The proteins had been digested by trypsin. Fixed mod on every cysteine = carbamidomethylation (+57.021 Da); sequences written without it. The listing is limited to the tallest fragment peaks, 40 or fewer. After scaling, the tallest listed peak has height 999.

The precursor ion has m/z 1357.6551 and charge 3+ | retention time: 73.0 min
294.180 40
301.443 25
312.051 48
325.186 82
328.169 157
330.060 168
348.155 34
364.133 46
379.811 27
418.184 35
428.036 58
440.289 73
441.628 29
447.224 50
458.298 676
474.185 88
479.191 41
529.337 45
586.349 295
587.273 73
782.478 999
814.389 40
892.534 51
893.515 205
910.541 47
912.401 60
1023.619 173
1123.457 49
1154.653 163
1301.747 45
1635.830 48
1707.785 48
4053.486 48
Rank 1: YSMPVPMMNIINGGEHADNNVDIQEFMIQPVGAPTLK (prob. 90%)
Molecular formula: C178H280N46O55S4
Error: +0.6 ppm
Bond coverage: 9 of 36
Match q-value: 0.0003
Order not fixed by the main ion series: Y1-P4, V5-E25, P30-V31, P34-K37
Identified fragments: 294.18 = internal-PVP; 325.19 = internal-QPV; 328.17 = internal-MPV; 364.13 = b3-H2O; 440.29 = y4-H2O; 458.30 = y4; 474.19 = internal-PMMN; 479.19 = b4; 529.34 = y5; 586.35 = y6; 782.48 = y8; 892.53 = y9-H2O; 893.52 = y9-NH3; 910.54 = y9; 1023.62 = y10; 1154.65 = y11; 1301.75 = y12